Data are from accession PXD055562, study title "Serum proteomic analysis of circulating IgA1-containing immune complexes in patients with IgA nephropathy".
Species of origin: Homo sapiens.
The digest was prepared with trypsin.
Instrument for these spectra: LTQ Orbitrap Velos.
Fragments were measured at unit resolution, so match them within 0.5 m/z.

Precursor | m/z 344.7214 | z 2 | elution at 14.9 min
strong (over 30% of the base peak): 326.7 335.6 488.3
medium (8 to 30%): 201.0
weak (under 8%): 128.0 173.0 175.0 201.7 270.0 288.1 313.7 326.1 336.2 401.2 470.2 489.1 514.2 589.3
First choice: ISAAKAK
Probability: 30%
Other contenders: anything else (confidence 70%)
Peaks accounted for:
a2 173.0
b2 201.0
y6++ 288.1
b4-NH3 326.1
parent-H2O++ 335.6
y5 488.3
y5 13C 489.1